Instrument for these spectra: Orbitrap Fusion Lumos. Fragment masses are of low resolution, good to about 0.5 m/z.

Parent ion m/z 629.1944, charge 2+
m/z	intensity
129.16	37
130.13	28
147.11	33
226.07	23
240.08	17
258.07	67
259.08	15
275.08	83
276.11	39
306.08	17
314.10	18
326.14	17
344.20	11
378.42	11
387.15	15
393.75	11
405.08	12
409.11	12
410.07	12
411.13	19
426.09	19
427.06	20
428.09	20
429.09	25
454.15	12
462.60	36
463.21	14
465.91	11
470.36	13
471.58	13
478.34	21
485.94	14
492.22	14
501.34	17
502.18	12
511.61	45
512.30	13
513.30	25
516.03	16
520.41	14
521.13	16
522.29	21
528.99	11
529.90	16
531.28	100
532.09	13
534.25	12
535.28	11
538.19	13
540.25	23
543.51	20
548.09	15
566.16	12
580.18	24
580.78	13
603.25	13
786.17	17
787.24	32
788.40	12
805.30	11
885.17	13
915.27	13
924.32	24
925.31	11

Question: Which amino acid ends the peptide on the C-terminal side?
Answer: Lysine, written K.

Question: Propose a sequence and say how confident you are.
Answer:
  HHS[Phospho]DS[Phospho]EEEK | secure, 99%

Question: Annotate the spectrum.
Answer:
275.08: b2
511.61: y8-H3PO4++
129.16: y1-H2O
147.11: y1
580.18: precursor-H3PO4++
387.15: y3-H2O
603.25: y5-H3PO4
885.17: y7-H3PO4
405.08: y3
534.25: y4
344.20: b3-H3PO4

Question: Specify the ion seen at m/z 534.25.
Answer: Peak m/z 534.25 -> y4: the last 4 residues (EEEK), charge 1+.

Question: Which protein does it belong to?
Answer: Zinc finger CCCH domain-containing protein 4 (Zc3h4, Q6ZPZ3), residues 90 to 98.

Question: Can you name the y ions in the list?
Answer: y1, y3 and y4.

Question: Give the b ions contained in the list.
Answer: b2.